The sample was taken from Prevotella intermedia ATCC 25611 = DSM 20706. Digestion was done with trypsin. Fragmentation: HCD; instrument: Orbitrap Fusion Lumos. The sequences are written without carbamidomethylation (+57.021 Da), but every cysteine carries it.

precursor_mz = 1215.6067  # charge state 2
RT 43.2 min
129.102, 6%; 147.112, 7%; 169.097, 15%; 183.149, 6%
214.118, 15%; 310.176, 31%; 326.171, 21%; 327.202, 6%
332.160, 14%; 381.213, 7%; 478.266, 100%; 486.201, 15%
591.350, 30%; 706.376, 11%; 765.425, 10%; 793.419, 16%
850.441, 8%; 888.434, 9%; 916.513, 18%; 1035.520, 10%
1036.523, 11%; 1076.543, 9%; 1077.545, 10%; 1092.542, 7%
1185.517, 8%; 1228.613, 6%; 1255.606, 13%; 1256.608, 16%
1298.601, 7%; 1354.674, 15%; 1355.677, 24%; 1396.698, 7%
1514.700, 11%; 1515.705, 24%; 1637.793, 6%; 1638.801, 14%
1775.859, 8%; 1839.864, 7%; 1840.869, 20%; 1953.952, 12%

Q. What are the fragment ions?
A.
129.102 → y(1)-H2O
147.112 → y(1)
169.097 → int PA
214.118 → b(2)
310.176 → y(2)
326.171 → int PID
327.202 → b(3)
332.160 → int PAY
381.213 → y(3)
478.266 → y(4)
486.201 → int CPID
591.350 → y(5)
706.376 → y(6)
765.425 → a(7)
793.419 → b(7)
850.441 → b(8)
916.513 → y(8)
1035.520 → b(10)
1036.523 → b(10) M+1
1076.543 → y(9)
1077.545 → y(9) M+1
1092.542 → b(11)
1255.606 → b(12)
1256.608 → b(12) M+1
1354.674 → b(13)
1355.677 → b(13) M+1
1514.700 → b(14)
1637.793 → y(15)
1839.864 → b(17)

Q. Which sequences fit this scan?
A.
  VNIESLHGGQGYVCPIDLPAYK - 99%

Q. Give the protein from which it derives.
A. Peptidase M20 (CTI16_11100, A0A0T7APY7), residues 354 to 375; the same sequence is also encoded elsewhere (other genes: 6).